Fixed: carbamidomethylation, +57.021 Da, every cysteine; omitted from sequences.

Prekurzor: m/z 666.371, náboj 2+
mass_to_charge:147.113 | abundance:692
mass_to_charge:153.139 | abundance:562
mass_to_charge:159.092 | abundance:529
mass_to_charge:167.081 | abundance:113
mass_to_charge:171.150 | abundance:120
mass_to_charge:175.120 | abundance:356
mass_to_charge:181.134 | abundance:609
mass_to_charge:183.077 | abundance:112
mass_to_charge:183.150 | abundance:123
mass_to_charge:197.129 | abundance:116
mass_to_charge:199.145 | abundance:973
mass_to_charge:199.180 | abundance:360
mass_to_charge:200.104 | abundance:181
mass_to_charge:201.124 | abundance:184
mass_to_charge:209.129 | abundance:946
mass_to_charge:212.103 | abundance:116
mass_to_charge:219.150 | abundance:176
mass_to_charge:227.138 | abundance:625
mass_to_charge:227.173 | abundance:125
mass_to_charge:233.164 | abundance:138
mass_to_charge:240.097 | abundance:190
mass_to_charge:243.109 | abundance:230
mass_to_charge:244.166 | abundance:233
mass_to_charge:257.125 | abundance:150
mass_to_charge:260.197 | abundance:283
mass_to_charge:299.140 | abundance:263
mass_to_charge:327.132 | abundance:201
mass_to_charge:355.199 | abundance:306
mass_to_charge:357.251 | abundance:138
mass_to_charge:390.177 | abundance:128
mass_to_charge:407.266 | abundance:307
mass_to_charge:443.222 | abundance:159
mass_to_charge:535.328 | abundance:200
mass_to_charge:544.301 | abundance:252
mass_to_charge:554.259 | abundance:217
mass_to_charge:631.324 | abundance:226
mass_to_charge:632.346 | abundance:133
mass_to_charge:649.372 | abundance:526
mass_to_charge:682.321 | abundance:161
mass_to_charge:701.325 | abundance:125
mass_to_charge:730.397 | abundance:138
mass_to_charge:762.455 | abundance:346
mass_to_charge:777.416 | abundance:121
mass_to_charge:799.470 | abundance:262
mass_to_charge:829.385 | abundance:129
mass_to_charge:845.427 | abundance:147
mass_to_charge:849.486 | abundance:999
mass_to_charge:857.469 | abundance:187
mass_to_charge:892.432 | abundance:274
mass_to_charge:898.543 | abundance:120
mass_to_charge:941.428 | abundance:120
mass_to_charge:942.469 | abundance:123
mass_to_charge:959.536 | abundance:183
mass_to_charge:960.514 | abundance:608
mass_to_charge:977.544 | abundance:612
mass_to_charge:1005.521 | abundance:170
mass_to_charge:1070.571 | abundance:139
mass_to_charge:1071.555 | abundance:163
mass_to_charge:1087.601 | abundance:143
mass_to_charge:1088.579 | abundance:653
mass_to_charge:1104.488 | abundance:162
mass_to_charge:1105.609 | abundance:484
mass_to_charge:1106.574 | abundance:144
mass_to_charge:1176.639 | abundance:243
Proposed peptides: {"(+42.01)-LAQQSLNQFLK": 0.80}
Explained peaks: y1 (147.113), a2 (199.145), int AQ (200.104), int SL (201.124), b2-H2O (209.129), b2 (227.138), int NQ (243.109), int QQ (257.125), y2 (260.197), b3 (355.199), int NQF (390.177), y3 (407.266), y4 (535.328), y9-H2O²⁺ (544.301), y5-NH3 (632.346), y5 (649.372), y6 (762.455), y7 (849.486), y8-H2O (959.536), y8-NH3 (960.514), y8 (977.544), y9-H2O (1087.601), y9-NH3 (1088.579), y9 (1105.609), y10 (1176.639)

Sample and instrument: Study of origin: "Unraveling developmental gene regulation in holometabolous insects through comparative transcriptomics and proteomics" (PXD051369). Biological source: Bombyx mori. The sample: material: whole animal; time: pupa, day 3 post-pupation; stage: pupa. The proteins were cleaved with trypsin. Instrument used: Orbitrap Exploris 480. Fragmentation used: HCD.